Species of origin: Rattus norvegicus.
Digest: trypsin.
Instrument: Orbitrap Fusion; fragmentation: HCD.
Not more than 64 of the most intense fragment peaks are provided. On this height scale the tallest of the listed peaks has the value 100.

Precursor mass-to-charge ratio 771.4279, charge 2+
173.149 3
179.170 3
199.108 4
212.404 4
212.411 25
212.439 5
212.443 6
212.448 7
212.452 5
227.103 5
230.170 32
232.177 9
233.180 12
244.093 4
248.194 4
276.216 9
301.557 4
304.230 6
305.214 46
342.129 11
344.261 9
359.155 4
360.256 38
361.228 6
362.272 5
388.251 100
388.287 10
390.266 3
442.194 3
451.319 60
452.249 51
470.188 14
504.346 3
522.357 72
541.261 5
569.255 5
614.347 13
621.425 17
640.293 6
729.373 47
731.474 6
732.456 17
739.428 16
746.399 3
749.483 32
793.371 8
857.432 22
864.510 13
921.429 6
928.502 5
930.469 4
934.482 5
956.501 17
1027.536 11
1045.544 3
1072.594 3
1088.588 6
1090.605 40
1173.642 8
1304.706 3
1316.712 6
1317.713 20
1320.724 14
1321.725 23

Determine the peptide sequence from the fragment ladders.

With m/z 771.4279 and charge 2+, the precursor has a neutral mass of 1540.841 Da.

y ladder from the C-terminus, baseline water + proton = 19.018:
y1 451.319: +432.301 = K(+304.21)
y2 522.357: +71.038 = A
y3 621.425: +99.068 = V
y4 749.483: +128.058 = Q
y5 864.510: +115.027 = D
y7 1090.605: +226.095 = a gap consistent with E + P
Taking the last y ion from MH+ leaves 451.24 = M(+15.99) with the terminal +304.21

b ladder, starting at 1.007 for a proton, read from the N-terminus:
b1 452.249: +451.242 = M(+15.99) with the terminal +304.21
b(n) 793.371: +341.122 = an unassigned stretch
b(n) 921.429: +128.058 = Q
Going from the last b ion to the whole peptide (MH+ minus water): 602.41 = an unassigned stretch

Combined: [+304.2071]-M[+15.9949](226.095 Da)DQVAK[+304.2071]. These steps give only the mass of each gap.

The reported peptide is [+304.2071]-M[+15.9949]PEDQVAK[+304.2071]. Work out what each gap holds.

226.095: PE, 226.095 by calculation
Total: 1540.842 Da calculated, 1540.841 Da from the precursor.

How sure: secure, 99%
Assigned peaks: y2 = 522.357, y1 = 451.319, b1 = 452.249, b4-CH4SO = 729.373, tag ion = 305.214, y7 = 1090.605, y4 = 749.483, b5-CH4SO = 857.432, y4-NH3 = 732.456, y3 = 621.425, b6-CH4SO = 956.501, p-CH4SO++ = 739.428, int PEDQ = 470.188, y5 = 864.510, b3-CH4SO = 614.347, int PED = 342.129, b7-CH4SO = 1027.536, b4 = 793.371, y4-H2O = 731.474, int PEDQVA = 640.293, b5 = 921.429, int PEDQV = 569.255, y7-H2O = 1072.594, y2-H2O = 504.346